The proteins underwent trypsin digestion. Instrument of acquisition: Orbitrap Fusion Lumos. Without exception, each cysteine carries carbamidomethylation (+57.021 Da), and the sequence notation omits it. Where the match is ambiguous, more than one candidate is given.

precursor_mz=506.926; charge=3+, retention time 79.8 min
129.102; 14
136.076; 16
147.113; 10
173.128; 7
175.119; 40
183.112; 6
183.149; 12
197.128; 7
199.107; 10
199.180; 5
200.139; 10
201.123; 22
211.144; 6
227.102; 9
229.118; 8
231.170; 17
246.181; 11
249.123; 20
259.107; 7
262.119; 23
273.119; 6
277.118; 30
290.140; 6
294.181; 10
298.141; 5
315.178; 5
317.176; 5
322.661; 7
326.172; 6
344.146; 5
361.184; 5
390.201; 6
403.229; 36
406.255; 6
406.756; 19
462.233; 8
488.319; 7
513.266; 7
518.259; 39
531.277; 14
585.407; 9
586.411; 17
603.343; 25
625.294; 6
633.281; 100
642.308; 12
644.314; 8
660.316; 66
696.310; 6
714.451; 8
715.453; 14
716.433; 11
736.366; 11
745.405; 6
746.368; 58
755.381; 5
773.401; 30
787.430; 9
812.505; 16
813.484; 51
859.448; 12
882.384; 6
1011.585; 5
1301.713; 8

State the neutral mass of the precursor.
From (m/z − 1.00728) × 3 we get 1517.756 Da.

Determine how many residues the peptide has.
It has 13 residues.

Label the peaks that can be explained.
y1 +R at 175.12; y3 +LD at 403.23; y4 +D at 518.26; y5 +D at 633.28; y6 +L at 746.37; y7 +I at 859.45; b5 at 531.28; b6 +E at 660.32; b7 +I at 773.40; y2-NH3 at 273.12; b2-NH3 at 199.11; b5-H2O at 513.27; b6-H2O at 642.31; a7 at 745.41; internal SL-CO at 173.13; internal SL-H2O at 183.11; internal SL at 201.12; internal LD at 229.12; internal LDD at 344.15

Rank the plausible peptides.
KSDSLEILDDLDR [0.99]

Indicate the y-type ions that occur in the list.
y1, y3, y4, y5, y6 and y7.